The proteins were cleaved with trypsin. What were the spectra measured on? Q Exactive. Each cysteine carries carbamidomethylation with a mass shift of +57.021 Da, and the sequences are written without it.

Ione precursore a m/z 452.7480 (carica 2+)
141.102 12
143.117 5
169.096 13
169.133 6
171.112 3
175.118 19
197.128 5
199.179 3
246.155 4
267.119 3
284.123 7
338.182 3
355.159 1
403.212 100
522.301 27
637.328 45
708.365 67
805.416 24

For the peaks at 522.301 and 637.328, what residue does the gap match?
The residue mass of aspartate (D) is 115.027, which matches the gap of 115.027.

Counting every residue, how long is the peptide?
Residue count: 8.

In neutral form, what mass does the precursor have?
The m/z less the proton mass (1.00728), all multiplied by 2, is 903.481 Da.

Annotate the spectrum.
[(175.12, "y_1 +R"), (338.18, "y_2 +Y"), (522.30, "y_4 +AL"), (637.33, "y_5 +D"), (708.37, "y_6 +A"), (805.42, "y_7 +P"), (403.21, "y_7^2"), (197.13, "b_2 +VP"), (169.13, "a_2"), (141.10, "internal PA-CO"), (169.10, "internal PA"), (284.12, "internal PAD"), (355.16, "internal PADA")]

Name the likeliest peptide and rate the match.
  VPADALYR (99%)

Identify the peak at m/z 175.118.
Ion: y_1. m/z: 175.118. Corresponds to the last residue (R), charge 1+.

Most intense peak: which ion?
m/z 403.212 is labelled y_7^2, which refers to the last 7 residues (PADALYR), charge 2+.

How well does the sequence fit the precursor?
The m/z calculates to 452.7480, so the error is 0.0 ppm.

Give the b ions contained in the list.
b2.